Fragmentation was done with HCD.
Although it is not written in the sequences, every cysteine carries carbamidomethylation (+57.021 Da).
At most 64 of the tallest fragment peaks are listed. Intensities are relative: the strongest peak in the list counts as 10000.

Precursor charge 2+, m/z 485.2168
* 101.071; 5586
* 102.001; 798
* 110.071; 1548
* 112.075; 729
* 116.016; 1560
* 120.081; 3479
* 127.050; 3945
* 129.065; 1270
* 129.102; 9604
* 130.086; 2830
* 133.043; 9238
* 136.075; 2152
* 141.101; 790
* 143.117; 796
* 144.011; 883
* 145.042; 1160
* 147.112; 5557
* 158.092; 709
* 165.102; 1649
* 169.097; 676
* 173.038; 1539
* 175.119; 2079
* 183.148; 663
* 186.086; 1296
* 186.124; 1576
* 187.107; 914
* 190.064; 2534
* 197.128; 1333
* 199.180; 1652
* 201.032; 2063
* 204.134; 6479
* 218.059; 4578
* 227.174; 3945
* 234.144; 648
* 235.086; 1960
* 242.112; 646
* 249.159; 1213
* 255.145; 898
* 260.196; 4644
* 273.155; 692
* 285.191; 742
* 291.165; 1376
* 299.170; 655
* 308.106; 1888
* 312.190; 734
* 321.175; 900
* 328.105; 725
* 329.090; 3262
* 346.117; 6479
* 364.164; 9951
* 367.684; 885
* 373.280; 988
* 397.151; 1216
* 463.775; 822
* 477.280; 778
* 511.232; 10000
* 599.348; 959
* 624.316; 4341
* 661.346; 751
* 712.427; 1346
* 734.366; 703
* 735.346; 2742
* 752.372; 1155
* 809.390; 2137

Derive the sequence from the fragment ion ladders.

Taking the precursor at m/z 485.2168 with its charge of 2+, we get a neutral mass of 968.419 Da.

In the y series, reading runs from the C-terminus and begins at water plus a proton (19.018):
y1 147.112: +128.094 = K
y2 204.134: +57.022 = G
y3 364.164: +160.030 = C(+57.02)
y4 511.232: +147.068 = F
y5 624.316: +113.084 = L/I
y6 752.372: +128.056 = Q
y7 809.390: +57.018 = G
Step from the last y ion to MH+: 160.04 = C(+57.02)

b series, read from the N-terminus, beginning at a proton (1.007):
b2 218.059: +217.052 = a gap, perhaps C(+57.02) + G
b3 346.117: +128.058 = Q

The matched peptide reads CGQIFCGK and has a calculated mass of 968.421 Da. Caveat: nothing in these steps tells L from I.

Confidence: high, 99%
Annotated peaks: 147.112 -> y1+; 204.134 -> y2+; 364.164 -> y3+; 511.232 -> y4+; 624.316 -> y5+; 752.372 -> y6+; 809.390 -> y7+; 218.059 -> b2+; 346.117 -> b3+; 129.102 -> y1-H2O+; 130.086 -> y1-NH3+; 186.124 -> y2-H2O+; 187.107 -> y2-NH3+; 735.346 -> y6-NH3+; 328.105 -> b3-H2O+; 329.090 -> b3-NH3+; 133.043 -> a1+; 190.064 -> a2+; 158.092 -> GQ-CO internal; 186.086 -> GQ internal; 299.170 -> GQI internal; 308.106 -> FC internal; 101.071 -> Q immonium; 120.081 -> F immonium